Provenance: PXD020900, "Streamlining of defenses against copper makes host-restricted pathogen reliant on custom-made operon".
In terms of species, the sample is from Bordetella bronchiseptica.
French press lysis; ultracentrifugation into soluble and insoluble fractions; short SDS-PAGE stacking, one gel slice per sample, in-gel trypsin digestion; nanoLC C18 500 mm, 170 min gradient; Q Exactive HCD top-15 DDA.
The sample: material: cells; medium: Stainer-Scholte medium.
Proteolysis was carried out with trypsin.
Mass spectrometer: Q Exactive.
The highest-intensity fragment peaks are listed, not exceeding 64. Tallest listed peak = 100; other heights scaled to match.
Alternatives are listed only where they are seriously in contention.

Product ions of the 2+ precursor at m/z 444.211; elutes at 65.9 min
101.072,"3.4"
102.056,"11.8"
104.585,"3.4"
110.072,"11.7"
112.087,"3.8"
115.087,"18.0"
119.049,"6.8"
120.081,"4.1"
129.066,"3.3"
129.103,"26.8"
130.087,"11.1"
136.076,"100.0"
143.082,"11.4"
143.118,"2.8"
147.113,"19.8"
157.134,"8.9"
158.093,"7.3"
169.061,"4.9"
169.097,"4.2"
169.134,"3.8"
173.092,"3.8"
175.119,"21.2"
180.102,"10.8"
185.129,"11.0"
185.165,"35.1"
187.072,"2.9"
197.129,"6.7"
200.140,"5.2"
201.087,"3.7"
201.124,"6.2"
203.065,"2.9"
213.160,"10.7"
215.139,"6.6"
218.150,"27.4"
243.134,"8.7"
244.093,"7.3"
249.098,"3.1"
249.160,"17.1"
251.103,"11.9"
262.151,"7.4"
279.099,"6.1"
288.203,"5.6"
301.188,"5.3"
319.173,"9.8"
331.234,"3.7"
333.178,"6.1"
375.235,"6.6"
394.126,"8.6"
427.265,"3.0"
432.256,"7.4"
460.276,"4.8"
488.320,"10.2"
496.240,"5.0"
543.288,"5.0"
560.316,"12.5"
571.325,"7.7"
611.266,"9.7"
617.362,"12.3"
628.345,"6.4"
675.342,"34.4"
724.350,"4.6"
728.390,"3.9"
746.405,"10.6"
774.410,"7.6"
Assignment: YLDYDAK
P(correct): 99%
Could also be: n/a
Modifications: none
Molecular formula: C41H58N8O14
Matched intensity: 37%
From protein: Peptide chain release factor 2 (prfB, Q7WK44)
Location: 26-32
Precursor neutral mass: 886.407 Da
Stretches of unproven order: none
Fragment matches:
129.103,y(1)-H2O
130.087,y(1)-NH3
136.076,Imm-Y
147.113,y(1)
200.140,y(2)-H2O
201.124,y(2)-NH3
218.150,y(2)
249.160,a(2)
333.178,y(3)
394.126,internal DYD
496.240,y(4)
611.266,y(5)
724.350,y(6)
Likely interfering peptide: LVDQLSGR (2+), giving y(1) 175.119, b(2) 213.160, y(3) 319.173, y(4) 432.256, y(5) 560.316, y(6) 675.342, y(7) 774.410